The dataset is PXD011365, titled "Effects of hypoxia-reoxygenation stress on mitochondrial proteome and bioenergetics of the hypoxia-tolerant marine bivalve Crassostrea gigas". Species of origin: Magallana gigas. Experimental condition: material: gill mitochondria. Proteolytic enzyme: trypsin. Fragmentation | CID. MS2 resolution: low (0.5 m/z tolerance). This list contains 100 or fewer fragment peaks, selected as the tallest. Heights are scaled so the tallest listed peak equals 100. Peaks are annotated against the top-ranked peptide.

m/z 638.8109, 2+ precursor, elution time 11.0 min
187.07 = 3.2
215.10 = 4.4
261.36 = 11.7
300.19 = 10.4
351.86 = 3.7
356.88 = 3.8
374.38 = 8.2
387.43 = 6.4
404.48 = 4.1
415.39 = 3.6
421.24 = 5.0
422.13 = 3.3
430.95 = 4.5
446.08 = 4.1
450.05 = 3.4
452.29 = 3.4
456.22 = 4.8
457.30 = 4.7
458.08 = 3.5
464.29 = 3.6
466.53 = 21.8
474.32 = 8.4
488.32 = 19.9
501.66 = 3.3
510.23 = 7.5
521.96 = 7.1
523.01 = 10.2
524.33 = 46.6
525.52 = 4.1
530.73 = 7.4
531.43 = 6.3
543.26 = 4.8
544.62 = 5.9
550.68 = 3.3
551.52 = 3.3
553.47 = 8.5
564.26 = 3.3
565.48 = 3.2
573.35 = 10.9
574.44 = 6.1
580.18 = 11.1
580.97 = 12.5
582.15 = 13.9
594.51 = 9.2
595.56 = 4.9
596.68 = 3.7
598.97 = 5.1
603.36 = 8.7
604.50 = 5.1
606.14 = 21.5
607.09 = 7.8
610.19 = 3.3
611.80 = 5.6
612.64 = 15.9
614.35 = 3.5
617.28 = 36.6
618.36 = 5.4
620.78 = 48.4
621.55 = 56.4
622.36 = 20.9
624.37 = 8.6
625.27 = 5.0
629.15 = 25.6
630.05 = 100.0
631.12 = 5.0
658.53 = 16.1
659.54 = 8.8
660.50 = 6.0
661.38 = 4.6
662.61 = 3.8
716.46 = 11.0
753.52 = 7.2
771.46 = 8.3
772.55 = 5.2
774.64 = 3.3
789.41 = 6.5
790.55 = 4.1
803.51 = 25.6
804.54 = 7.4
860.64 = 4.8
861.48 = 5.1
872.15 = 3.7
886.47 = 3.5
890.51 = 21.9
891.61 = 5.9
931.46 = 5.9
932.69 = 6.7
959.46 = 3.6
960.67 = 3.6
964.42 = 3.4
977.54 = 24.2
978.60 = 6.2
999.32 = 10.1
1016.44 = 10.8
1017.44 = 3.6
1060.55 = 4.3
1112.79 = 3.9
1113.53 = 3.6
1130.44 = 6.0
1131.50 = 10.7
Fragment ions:
  261.36 y2 +NK
  374.38 y3 +L
  488.32 y4 +N
  617.28 y5 +E
  716.46 y6 +V
  803.51 y7 +S
  890.51 y8 +S
  977.54 y9 +S
  553.47 y10^2 +Q
  582.15 y11^2 +G
  300.19 b4
  474.32 b6 +SS
  789.41 b9 +SVE
  1016.44 b11 +NL
  456.22 b6-H2O
  543.26 b7-H2O
  771.46 b9-H2O
  886.47 b10-NH3
  1113.53 b12-NH3
  630.05 prec-H2O^2
  618.36 y5 M+1
  772.55 b9-H2O M+1
  790.55 b9 M+1
  804.54 y7 M+1
  891.61 y8 M+1
  978.60 y9 M+1
  1017.44 b11 M+1
Best hit: GGGQSSSVENLNK - firm, 99%
Monoisotopic mass: 1275.6055 Da
Precursor mass error: +1.4 ppm
Share of listed intensity explained: 38%
Backbone bonds with an ion: 10 of 12
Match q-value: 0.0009
Measured neutral mass: 1275.607 Da